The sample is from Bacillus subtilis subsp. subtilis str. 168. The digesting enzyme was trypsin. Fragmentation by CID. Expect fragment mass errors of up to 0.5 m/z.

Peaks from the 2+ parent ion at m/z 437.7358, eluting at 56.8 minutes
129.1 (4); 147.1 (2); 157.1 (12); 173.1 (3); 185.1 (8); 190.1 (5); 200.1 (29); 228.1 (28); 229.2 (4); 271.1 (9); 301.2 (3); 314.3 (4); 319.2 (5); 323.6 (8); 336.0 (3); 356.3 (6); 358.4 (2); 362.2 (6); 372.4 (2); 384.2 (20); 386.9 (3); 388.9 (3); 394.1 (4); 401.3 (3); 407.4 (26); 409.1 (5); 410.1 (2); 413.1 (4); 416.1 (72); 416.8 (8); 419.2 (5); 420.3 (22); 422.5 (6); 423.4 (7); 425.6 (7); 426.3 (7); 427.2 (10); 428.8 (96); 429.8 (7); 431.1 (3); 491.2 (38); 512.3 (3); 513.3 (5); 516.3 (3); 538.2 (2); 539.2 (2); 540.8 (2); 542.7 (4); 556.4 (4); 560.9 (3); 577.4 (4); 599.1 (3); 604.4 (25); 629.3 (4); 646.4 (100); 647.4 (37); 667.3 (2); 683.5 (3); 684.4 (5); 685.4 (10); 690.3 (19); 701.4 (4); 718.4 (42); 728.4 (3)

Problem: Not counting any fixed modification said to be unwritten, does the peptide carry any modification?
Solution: Yes, as follows: carbamylation on the N-terminus.

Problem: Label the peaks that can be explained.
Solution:
147.1 y(1) +K
362.2 y(3) +NT
491.2 y(4) +E
604.4 y(5) +L
718.4 y(6) +N
157.1 b(1) +[+43.0058]-L
271.1 b(2) +N
384.2 b(3) +L
513.3 b(4) +E
728.4 b(6) +NT
356.3 a(3)
428.8 precursor-H2O²⁺

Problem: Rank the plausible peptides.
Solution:
  [+43.0058]-LNLENTK 90%

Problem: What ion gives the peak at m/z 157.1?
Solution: m/z 157.1, ion b(1), the first residue (L), charge 1+.

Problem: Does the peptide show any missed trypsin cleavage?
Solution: No site was missed.